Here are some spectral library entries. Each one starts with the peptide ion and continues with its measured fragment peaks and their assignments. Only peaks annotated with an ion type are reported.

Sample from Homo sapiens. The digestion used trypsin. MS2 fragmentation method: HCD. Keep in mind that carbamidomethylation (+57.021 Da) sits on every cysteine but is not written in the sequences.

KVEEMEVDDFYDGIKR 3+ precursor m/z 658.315
> 102.055 13 (immonium E)
> 120.081 100 (immonium F)
> 136.076 68 (immonium Y)
> 175.119 43 (y1)
> 201.124 22 (int. VE-CO)
> 229.118 22 (int. VE)
> 237.164 30 (y4^2)
> 261.091 13 (int. EM)
> 294.678 17 (y5^2)
> 303.214 17 (y2)
> 330.130 9 (int. VDD)
> 357.213 12 (b3)
> 358.160 9 (int. VEE)
> 376.209 42 (y6^2)
> 390.133 8 (int. EEM)
> 449.743 40 (y7^2)
> 473.320 70 (y4)
> 486.255 10 (b4)
> 507.256 23 (y8^2)
> 564.771 18 (y9^2)
> 588.347 97 (y5)
> 614.304 14 (y10^2)
> 617.295 17 (b5)
> 652.646 33 (precursor-NH3^3)
> 678.828 9 (y11^2)
> 744.347 14 (y12^2)
> 744.847 15 (y12^2+i)
> 746.340 58 (b6)
> 751.411 84 (y6)
> 845.402 16 (b7)
> 864.380 18 (y14-H2O^2)
> 873.385 38 (y14^2)
> 873.891 44 (y14^2+i)
> 898.478 31 (y7)
> 922.924 28 (y15^2)
> 960.432 15 (b8)
> 1013.508 30 (y8)
> 1075.462 66 (b9)
> 1128.534 37 (y9)
> 1222.522 23 (b10)
> 1227.601 10 (y10)
Match confidence: 99%

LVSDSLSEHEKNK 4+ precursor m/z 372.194
> 129.102 100 (y1-H2O)
> 130.086 24 (y1-NH3)
> 147.113 34 (y1)
> 185.165 40 (a2)
> 213.160 21 (b2)
> 261.156 13 (y2)
> 272.088 14 (int. SDS-H2O)
> 290.099 22 (int. SDS)
> 328.181 28 (y5^2)
> 336.130 8 (int. SEH-H2O)
> 354.141 16 (int. SEH)
> 389.251 12 (y3)
> 427.212 8 (y7-H2O^2)
> 436.217 46 (y7^2)
> 483.184 7 (int. SEHE)
> 484.242 12 (b5-H2O)
> 492.758 17 (y8^2)
> 500.284 11 (y4-H2O)
> 502.251 9 (b5)
> 518.294 12 (y4)
> 655.352 14 (y5)
> 871.428 7 (y7)
Match confidence: 99%

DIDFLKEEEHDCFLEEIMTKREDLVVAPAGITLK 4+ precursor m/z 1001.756
> 201.123 31 (a2)
> 229.119 19 (b2)
> 344.146 29 (b3)
> 350.224 16 (y7^2)
> 491.214 21 (b4)
> 604.299 16 (b5)
> 686.305 20 (b11^2)
> 699.442 57 (y7)
> 766.326 17 (b12^2)
> 770.478 40 (y8)
> 839.856 27 (b13^2)
> 869.546 39 (y9)
> 896.398 21 (b14^2)
> 921.530 27 (y17^2)
> 922.033 35 (y17^2+i)
> 960.917 26 (b15^2)
> 962.499 19 (y25^3)
> 972.999 18 (y33^4)
> 973.253 15 (y33^4+i)
> 975.110 37 (b23^3)
> 975.445 76 (b23^3+i)
> 978.069 20 (y18^2)
> 978.572 28 (y18^2+i)
> 997.256 15 (precursor-H2O^4)
> 997.506 57 (precursor-NH3^4)
> 997.754 96 (precursor-NH3^4+i)
> 998.003 100 (precursor-NH3^4+2i)
> 1025.438 23 (b16^2)
> 1042.595 28 (y19^2)
> 1045.828 30 (b25^3)
> 1046.164 69 (b25^3+i)
> 1078.852 15 (b26^3)
> 1079.181 38 (b26^3+i)
> 1081.698 25 (y11)
> 1081.983 20 (b17^2)
> 1091.545 17 (y28^3)
> 1102.527 20 (b27^3)
> 1102.861 59 (b27^3+i)
> 1107.113 33 (y20^2)
> 1163.663 12 (y21^2)
Match confidence: 99%

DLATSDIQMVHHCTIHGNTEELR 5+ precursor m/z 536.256
> 110.071 11 (immonium H)
> 145.097 10 (int. AT-CO)
> 155.082 5 (int. AT-H2O)
> 173.092 13 (int. AT)
> 175.119 13 (y1)
> 201.123 100 (a2)
> 216.098 24 (int. NT)
> 229.118 24 (b2)
> 288.203 15 (y2)
> 300.156 8 (b3)
> 304.114 4 (int. TSD)
> 368.175 4 (int. MVH)
> 375.152 5 (int. ATSD)
> 417.246 8 (y3)
> 478.234 11 (y8^2)
> 585.251 4 (b6-H2O)
> 611.956 7 (y15^3)
> 654.640 4 (y16^3)
> 665.314 5 (y11^2)
> 692.330 5 (y17^3)
> 692.667 7 (y17^3+i)
> 733.845 14 (y12^2)
> 734.345 15 (y12^2+i)
> 754.347 5 (b20^3)
> 759.687 4 (y19^3)
> 760.022 7 (y19^3+i)
> 761.375 6 (y6)
> 802.371 7 (y13^2)
> 818.401 28 (y7)
> 851.904 5 (y14^2)
> 852.404 7 (y14^2+i)
> 917.422 4 (y15^2)
> 917.924 6 (y15^2+i)
> 955.460 13 (y8)
Match confidence: 99%